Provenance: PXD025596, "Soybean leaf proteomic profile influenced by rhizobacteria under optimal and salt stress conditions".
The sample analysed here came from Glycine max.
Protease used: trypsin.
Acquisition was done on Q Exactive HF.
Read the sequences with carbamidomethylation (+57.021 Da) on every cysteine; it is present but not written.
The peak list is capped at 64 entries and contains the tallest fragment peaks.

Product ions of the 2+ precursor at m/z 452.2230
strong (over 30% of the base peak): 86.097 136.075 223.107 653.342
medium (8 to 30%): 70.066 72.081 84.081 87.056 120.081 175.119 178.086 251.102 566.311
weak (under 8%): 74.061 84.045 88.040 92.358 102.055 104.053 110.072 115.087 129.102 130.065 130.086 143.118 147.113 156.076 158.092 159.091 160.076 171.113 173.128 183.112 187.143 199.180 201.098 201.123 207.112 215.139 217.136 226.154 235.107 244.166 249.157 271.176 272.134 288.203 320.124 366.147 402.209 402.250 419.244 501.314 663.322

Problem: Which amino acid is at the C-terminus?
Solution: Residue: arginine (R).

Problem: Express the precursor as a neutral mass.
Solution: Taking the proton mass 1.00728 off the m/z and then multiplying by 2 gives 902.431 Da.

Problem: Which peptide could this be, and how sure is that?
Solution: SYSFMIR
Estimated probability: 0.99

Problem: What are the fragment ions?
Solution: [(175.119, "y1"), (288.203, "y2"), (419.244, "y3"), (566.311, "y4"), (653.342, "y5"), (251.102, "b2"), (158.092, "y1-17"), (271.176, "y2-17"), (320.124, "b3-18"), (223.107, "a2"), (207.112, "internal SF-28"), (235.107, "internal SF"), (366.147, "internal SFM"), (86.097, "immonium L/I"), (104.053, "immonium M"), (120.081, "immonium F"), (136.075, "immonium Y")]

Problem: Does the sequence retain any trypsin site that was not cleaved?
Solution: No, none.

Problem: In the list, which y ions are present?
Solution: y1, y2, y3, y4 and y5.